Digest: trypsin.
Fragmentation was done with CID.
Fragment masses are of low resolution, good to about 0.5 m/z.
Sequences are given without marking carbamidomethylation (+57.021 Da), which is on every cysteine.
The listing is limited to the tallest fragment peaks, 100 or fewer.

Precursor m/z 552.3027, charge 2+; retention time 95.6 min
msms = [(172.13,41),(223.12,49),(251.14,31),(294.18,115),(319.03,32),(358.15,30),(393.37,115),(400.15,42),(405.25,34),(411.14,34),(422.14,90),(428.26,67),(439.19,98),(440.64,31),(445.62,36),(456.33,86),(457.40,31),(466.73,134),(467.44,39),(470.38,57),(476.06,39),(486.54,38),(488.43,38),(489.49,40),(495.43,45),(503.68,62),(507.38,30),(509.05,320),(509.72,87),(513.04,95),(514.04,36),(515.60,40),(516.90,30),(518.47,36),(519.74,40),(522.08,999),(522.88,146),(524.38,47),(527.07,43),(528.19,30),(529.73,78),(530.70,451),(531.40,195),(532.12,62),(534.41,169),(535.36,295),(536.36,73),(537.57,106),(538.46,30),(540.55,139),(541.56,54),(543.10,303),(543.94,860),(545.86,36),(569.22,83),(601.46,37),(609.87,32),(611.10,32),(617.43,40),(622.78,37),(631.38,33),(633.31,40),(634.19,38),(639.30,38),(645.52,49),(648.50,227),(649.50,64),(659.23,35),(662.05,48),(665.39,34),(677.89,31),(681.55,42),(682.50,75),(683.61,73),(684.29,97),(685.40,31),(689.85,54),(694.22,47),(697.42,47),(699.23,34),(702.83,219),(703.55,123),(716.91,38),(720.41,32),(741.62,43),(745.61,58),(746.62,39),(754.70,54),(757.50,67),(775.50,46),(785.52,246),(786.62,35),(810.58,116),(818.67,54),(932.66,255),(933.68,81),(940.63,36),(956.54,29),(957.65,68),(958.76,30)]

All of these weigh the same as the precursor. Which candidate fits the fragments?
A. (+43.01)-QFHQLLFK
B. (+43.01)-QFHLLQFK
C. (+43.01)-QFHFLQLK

(+43.01)-QFHLLQFK, listed as B.

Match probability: 90%
Identified fragments:
172.13: b(1)
294.18: y(2)
393.37: y(6)++
405.25: y(3)-NH3
422.14: y(3)
428.26: a(3)
439.19: b(3)-NH3
456.33: b(3)
457.40: b(3) iso1
466.73: y(7)++
535.36: y(4)
536.36: y(4) iso1
543.10: parent-H2O++
569.22: b(4)
648.50: y(5)
649.50: y(5) iso1
665.39: b(5)-NH3
682.50: b(5)
785.52: y(6)
786.62: y(6) iso1
810.58: b(6)
932.66: y(7)
933.68: y(7) iso1